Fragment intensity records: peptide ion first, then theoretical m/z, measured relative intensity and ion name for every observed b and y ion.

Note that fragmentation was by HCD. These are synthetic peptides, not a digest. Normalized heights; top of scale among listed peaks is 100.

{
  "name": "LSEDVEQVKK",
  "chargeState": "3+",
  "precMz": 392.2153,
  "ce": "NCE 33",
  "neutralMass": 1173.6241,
  "ions": [[147.113, 52, "y1"], [201.123, 31, "b2"], [275.208, 68, "y2"], [365.727, 16, "y6²⁺"], [374.276, 32, "y3"], [423.240, 17, "y7²⁺"], [445.193, 9, "b4"], [487.761, 6, "y8²⁺"], [502.335, 32, "y4"], [531.277, 21, "y9²⁺"], [631.377, 80, "y5"], [730.446, 42, "y6"], [845.473, 100, "y7"], [974.515, 4, "y8"]]
}

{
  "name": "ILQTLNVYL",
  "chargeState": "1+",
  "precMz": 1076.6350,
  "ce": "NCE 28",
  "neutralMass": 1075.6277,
  "ions": [[227.175, 11, "b2"], [295.165, 10, "y2"], [355.234, 33, "b3"], [394.234, 2, "y3"], [456.282, 55, "b4"], [508.277, 7, "y4"], [569.366, 31, "b5"], [621.361, 9, "y5"], [683.409, 43, "b6"], [722.408, 2, "y6"], [782.477, 100, "b7"], [850.467, 3, "y7"], [945.540, 12, "b8"]]
}

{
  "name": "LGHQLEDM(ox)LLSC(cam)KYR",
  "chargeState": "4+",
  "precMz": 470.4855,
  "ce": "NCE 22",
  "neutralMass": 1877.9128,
  "ions": [[308.172, 12, "b3"], [339.682, 18, "b6²⁺"], [357.174, 18, "y5²⁺"], [397.196, 24, "b7²⁺"], [401.195, 18, "y9³⁺"], [413.716, 29, "y6²⁺"], [436.230, 12, "b4"], [470.258, 71, "y7²⁺"], [527.255, 6, "b9²⁺"], [543.775, 29, "y8²⁺"], [549.314, 12, "b5"], [570.276, 6, "y13³⁺"], [589.284, 100, "y14³⁺"], [601.289, 94, "y9²⁺"], [626.308, 6, "y4"], [665.810, 35, "y10²⁺"], [678.357, 12, "b6"], [713.340, 18, "y5"]]
}

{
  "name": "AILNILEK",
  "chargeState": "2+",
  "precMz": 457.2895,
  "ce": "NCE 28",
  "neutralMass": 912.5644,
  "ions": [[147.113, 3, "y1"], [185.128, 23, "b2"], [276.155, 6, "y2"], [298.213, 2, "b3"], [365.229, 2, "y6²⁺"], [389.239, 9, "y3"], [412.255, 1, "b4"], [421.771, 2, "y7²⁺"], [502.324, 6, "y4"], [616.366, 23, "y5"], [729.451, 100, "y6"], [842.535, 3, "y7"]]
}

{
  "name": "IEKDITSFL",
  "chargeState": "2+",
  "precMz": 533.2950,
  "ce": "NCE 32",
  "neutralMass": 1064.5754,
  "ions": [[132.102, 100, "y1"], [243.134, 27, "b2"], [279.170, 88, "y2"], [350.697, 2, "b6²⁺"], [366.202, 4, "y3"], [394.213, 4, "b7²⁺"], [467.250, 2, "y4"], [486.256, 40, "b4"], [599.340, 17, "b5"], [700.388, 16, "b6"], [787.420, 54, "b7"], [823.456, 37, "y7"], [934.488, 21, "b8"], [952.499, 28, "y8"]]
}

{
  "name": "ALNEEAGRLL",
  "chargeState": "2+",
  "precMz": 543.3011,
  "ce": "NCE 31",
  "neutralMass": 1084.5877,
  "ions": [[132.102, 16, "y1"], [185.128, 32, "b2"], [245.186, 6, "y2"], [299.171, 14, "b3"], [428.214, 5, "b4"], [451.241, 3, "y8²⁺"], [458.309, 42, "y4"], [529.346, 81, "y5"], [658.388, 87, "y6"], [787.431, 56, "y7"], [841.416, 10, "b8"], [901.474, 100, "y8"], [954.500, 6, "b9"]]
}

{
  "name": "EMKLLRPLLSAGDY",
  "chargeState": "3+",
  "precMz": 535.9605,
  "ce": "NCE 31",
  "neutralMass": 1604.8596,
  "ions": [[182.081, 100, "y1"], [261.090, 7, "b2"], [297.108, 17, "y2"], [354.130, 1, "y3"], [386.231, 1, "b6²⁺"], [389.185, 1, "b3"], [491.299, 3, "b8²⁺"], [502.269, 6, "b4"], [547.841, 6, "b9²⁺"], [591.357, 11, "b10²⁺"], [615.353, 2, "b5"], [626.876, 6, "b11²⁺"], [655.387, 9, "b12²⁺"], [712.900, 41, "b13²⁺"], [771.455, 5, "b6"], [981.591, 2, "b8"], [1094.675, 3, "b9"]]
}

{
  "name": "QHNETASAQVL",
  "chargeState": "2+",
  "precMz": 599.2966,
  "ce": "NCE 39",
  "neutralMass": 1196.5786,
  "ions": [[132.102, 55, "y1"], [231.170, 100, "y2"], [266.125, 50, "b2"], [305.633, 11, "b5²⁺"], [341.151, 9, "b6²⁺"], [359.229, 2, "y3"], [380.168, 27, "b3"], [384.667, 25, "b7²⁺"], [420.186, 10, "b8²⁺"], [509.210, 25, "b4"], [610.258, 32, "b5"], [681.295, 71, "b6"], [768.327, 61, "b7"], [839.364, 75, "b8"], [967.423, 44, "b9"]]
}

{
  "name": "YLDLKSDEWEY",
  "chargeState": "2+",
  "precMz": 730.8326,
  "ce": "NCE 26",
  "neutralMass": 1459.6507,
  "ions": [[182.081, 73, "y1"], [277.155, 52, "b2"], [311.124, 23, "y2"], [392.182, 40, "b3"], [497.203, 10, "y3"], [505.266, 11, "b4"], [575.774, 24, "b9²⁺"], [633.361, 9, "b5"], [640.296, 38, "b10²⁺"], [720.393, 3, "b6"], [835.420, 8, "b7"], [956.400, 19, "y7"], [964.462, 63, "b8"], [1069.484, 15, "y8"], [1150.542, 100, "b9"], [1184.511, 82, "y9"], [1279.584, 47, "b10"], [1297.595, 9, "y10"]]
}

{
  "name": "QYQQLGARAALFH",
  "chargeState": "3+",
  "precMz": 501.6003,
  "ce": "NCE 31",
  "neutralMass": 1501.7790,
  "ions": [[156.077, 100, "y1"], [292.129, 8, "b2"], [303.145, 18, "y2"], [357.706, 2, "y6²⁺"], [393.224, 7, "y7²⁺"], [420.188, 5, "b3"], [421.735, 48, "y8²⁺"], [478.277, 28, "y9²⁺"], [487.266, 2, "y4"], [508.767, 2, "b9²⁺"], [542.307, 29, "y10²⁺"], [544.286, 4, "b10²⁺"], [558.303, 2, "y5"], [606.336, 17, "y11²⁺"], [674.362, 6, "b12²⁺"], [687.867, 3, "y12²⁺"], [842.463, 5, "y8"]]
}

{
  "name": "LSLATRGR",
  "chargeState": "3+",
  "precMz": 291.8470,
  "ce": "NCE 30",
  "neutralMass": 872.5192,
  "ions": [[175.119, 9, "y1"], [201.123, 16, "b2"], [232.140, 5, "y2"], [245.148, 3, "y4²⁺"], [280.667, 13, "y5²⁺"], [337.209, 30, "y6²⁺"], [380.725, 100, "y7²⁺"], [489.289, 3, "y4"], [560.326, 6, "y5"]]
}

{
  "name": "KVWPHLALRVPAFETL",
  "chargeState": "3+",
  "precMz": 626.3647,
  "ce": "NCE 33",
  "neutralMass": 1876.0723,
  "ions": [[132.102, 81, "y1"], [228.171, 8, "b2"], [233.150, 100, "y2"], [324.684, 14, "b5²⁺"], [362.192, 2, "y3"], [381.227, 5, "b6²⁺"], [414.250, 30, "b3"], [416.745, 3, "b7²⁺"], [509.261, 2, "y4"], [511.303, 3, "b4"], [551.338, 6, "b9²⁺"], [600.872, 7, "b10²⁺"], [648.362, 9, "b5"], [684.917, 39, "b12²⁺"], [732.422, 2, "y13²⁺"], [758.451, 33, "b13²⁺"], [761.446, 3, "b6"], [822.972, 43, "b14²⁺"], [832.483, 2, "b7"], [873.496, 7, "b15²⁺"], [874.996, 1, "y15²⁺"], [945.567, 1, "b8"], [1045.604, 2, "y9"], [1101.668, 1, "b9"], [1116.641, 3, "y10"], [1200.736, 1, "b10"]]
}

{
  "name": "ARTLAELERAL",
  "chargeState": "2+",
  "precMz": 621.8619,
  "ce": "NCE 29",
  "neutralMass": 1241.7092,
  "ions": [[132.102, 15, "y1"], [203.139, 15, "y2"], [228.146, 28, "b2"], [329.193, 8, "b3"], [359.240, 38, "y3"], [442.277, 8, "b4"], [442.745, 8, "b8²⁺"], [488.283, 10, "y4"], [513.314, 10, "b5"], [520.796, 100, "b9²⁺"], [556.315, 33, "b10²⁺"], [586.343, 5, "y10²⁺"], [601.367, 56, "y5"], [642.357, 56, "b6"], [730.409, 18, "y6"], [755.441, 18, "b7"], [801.446, 31, "y7"], [884.484, 36, "b8"], [914.531, 18, "y8"], [1015.578, 44, "y9"]]
}